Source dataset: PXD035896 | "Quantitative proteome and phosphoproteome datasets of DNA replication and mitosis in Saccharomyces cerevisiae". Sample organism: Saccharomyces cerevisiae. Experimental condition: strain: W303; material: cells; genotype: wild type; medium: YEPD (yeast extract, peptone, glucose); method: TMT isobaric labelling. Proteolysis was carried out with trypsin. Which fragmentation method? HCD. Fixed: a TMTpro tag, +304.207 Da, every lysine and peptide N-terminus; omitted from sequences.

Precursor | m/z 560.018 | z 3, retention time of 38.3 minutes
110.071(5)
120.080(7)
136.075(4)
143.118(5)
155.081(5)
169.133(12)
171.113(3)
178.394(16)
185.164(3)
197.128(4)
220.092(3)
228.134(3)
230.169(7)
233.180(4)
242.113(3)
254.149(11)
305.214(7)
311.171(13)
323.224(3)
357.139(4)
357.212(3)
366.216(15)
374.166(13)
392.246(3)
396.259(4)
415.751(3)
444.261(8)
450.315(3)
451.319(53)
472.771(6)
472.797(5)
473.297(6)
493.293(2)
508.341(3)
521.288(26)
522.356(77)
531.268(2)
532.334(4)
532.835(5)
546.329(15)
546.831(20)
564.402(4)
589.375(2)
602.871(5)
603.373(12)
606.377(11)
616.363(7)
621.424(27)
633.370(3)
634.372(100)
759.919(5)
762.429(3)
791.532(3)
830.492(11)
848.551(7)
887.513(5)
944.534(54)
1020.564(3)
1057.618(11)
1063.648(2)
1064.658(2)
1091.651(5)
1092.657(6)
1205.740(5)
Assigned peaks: y1 +K = 451.32; y2 +A = 522.36; y3 +V = 621.42; y5 +GL = 791.53; y6 +G = 848.55; b1 +S = 392.25; b2 +E = 521.29; b3 +I = 634.37; b5 +PV = 830.49; b6 +G = 887.51; b7 +G = 944.53; b8 +L = 1057.62; b3-18 = 616.36; a2 = 493.29; a3 = 606.38; internal GL-28 = 143.12; internal PV-28 = 169.13; internal GL = 171.11; internal PV = 197.13; internal GGL = 228.13; internal PVG = 254.15; internal PVGG = 311.17; cleaved tag = 305.21
Best hit: SEIPVGGLVAK, 0.99
Formula: C64[13C]14H134N14[15N]4O21 | Theoretical neutral mass: 1677.0322 Da | Backbone bonds with an ion: 9 of 10 | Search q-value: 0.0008 | Source protein: N-alpha-acetyltransferase NAT5 (NAT5, Q08689) | Location: 67-77 | Precursor neutral mass: 1677.032 Da | Specificity: one end was not made by the enzyme